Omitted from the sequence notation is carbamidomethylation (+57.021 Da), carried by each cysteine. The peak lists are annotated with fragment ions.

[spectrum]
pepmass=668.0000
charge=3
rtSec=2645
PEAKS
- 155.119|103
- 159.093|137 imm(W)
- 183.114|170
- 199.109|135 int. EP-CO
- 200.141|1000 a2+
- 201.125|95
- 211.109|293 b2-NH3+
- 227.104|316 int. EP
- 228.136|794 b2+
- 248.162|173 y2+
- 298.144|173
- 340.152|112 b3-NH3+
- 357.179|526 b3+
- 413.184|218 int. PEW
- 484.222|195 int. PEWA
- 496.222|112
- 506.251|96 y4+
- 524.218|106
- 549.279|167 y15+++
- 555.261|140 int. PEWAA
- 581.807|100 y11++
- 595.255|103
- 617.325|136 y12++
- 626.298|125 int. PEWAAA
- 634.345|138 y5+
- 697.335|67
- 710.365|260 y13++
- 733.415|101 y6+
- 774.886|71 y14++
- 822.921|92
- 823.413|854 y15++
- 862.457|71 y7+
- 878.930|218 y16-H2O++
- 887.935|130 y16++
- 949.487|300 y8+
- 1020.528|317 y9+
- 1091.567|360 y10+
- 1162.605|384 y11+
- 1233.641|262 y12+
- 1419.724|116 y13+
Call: NLEPEWAAAASEVKEQ(+0.98)TK [high, 99%]
Modifications: deamidation on Q16
Formula: C87H136N22O32
Calculated mass: 2000.9691 Da
Precursor mass error: +4.5 ppm
Intensity explained: 89%
Backbone bonds with an ion: 14 of 17
Protein match: Protein disulfide-isomerase A6 (PDIA6, Q15084)
Protein positions: 195-212
Protein's organism: Homo sapiens
Measured neutral mass: 2000.978 Da

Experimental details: Source organism: Homo sapiens. Digest: trypsin. Fragmentation used: HCD.